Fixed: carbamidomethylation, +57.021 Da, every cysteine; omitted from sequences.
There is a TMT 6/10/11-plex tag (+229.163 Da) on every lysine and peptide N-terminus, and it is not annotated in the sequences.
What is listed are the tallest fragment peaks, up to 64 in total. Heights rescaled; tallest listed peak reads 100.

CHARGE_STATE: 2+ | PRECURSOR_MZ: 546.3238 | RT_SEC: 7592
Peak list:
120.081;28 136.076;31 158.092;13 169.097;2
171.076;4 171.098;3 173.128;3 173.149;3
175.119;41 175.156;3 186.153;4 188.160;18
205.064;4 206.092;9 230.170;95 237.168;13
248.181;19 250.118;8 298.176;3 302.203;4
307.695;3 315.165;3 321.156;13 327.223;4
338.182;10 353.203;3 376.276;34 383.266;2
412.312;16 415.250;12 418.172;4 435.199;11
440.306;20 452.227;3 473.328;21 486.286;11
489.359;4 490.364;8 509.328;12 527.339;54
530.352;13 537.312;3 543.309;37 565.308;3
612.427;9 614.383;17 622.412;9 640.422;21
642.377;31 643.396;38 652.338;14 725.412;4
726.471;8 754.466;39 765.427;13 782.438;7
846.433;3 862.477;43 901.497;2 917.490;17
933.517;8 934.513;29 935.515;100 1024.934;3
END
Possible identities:
  PISINYR, probability 99%
PTMs: only the fixed ones; Chemical formula: C47[13C]4H83N12[15N]O13; Intensity explained: 43%; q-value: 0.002; Species: Homo sapiens; Observed mass: 1090.633 Da; Order not fixed by the main ion series: none
Marked peaks: imm Y = 136.076, y1-NH3 = 158.092, y1 = 175.119, cleaved tag = 230.170, int(SIN) = 315.165, y2-NH3 = 321.156, b1 = 327.223, y2 = 338.182, a2 = 412.312, y3-NH3 = 435.199, b2 = 440.306, y3 = 452.227, b3-H2O = 509.328, b3 = 527.339, y4 = 565.308, a4 = 612.427, b4-H2O = 622.412, b4 = 640.422, y5 = 652.338, a5 = 726.471, b5 = 754.466, y6 = 765.427

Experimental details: The sample is from Homo sapiens. Sample conditions: material: lung tissue; clinical group: never-smoker lung adenocarcinoma without EGFR or ALK alteration; extract: tryptic peptides, high-pH reversed-phase fraction, global proteome; fraction: 12. Cleavage enzyme: trypsin. Instrument = Q Exactive; fragmentation = HCD.